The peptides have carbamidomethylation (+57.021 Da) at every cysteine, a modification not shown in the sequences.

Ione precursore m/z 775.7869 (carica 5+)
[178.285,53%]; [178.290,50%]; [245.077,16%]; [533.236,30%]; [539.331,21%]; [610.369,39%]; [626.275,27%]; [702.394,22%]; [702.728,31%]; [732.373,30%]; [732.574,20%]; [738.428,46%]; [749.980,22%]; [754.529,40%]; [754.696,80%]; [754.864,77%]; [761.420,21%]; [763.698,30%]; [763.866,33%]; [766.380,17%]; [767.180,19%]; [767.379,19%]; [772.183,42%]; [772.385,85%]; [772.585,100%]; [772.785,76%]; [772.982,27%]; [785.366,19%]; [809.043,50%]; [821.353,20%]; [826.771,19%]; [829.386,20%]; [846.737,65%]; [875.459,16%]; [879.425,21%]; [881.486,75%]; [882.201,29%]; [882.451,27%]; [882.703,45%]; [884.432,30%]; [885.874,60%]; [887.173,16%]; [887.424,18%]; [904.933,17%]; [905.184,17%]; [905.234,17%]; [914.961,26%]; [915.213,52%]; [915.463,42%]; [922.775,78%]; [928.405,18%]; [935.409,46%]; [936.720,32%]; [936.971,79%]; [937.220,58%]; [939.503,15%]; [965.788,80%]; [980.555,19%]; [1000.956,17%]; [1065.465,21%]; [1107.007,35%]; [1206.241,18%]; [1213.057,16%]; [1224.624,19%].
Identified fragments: 539.33 is y5; 610.37 is y6; 738.43 is y7; 881.49 is y8; 980.56 is y9; 1224.62 is y11; 761.42 is y14(2+); 939.50 is y17(2+); 702.39 is y19(3+); 875.46 is y23(3+); 928.41 is b9; 1065.47 is b10; 533.24 is b10(2+); 626.28 is b11(2+); 821.35 is b14(2+); 885.87 is b15(2+); 935.41 is b16(2+); 785.37 is b20(3+); 1213.06 is b21(2+); 809.04 is b21(3+); 846.74 is b22(3+); 884.43 is b23(3+); 922.78 is b24(3+); 965.79 is b25(3+); 772.18 is p-H2O(5+); 772.39 is p-NH3(5+); 245.08 is int DE; 702.73 is y19(3+) M+1; 772.59 is p-NH3(5+) M+1; 772.79 is p-NH3(5+) M+2; 772.98 is p-NH3(5+) M+3
Likeliest peptide: MSMGHEVVGHWFNEEVKENLALLDEVE(me)QAAHALK (confidence 0.90)
Modifications: methylation on E27
Theoretical neutral mass: 3873.8818 Da
Matched intensity: 53%
Cleavages seen: 17 of 33
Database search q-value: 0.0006
From protein: UPF0231 protein YacL (yacL, P0A8E6)
Organism: Escherichia coli
Observed mass: 3873.898 Da
Order not fixed by the main ion series: M1-G9, F12-E14, E18-L20, A30-K34

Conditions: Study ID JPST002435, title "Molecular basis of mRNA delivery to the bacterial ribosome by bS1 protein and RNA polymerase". The sample originates from Escherichia coli. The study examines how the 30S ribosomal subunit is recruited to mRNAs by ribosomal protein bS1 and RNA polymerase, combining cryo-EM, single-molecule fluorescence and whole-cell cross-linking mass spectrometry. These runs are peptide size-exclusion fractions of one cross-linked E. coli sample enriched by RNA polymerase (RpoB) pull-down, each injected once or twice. Conditions of this sample: fraction: peptide SEC fraction 5. Digestion of the proteins employed trypsin. MS2 spectra: HCD, acquired on Orbitrap Fusion Lumos.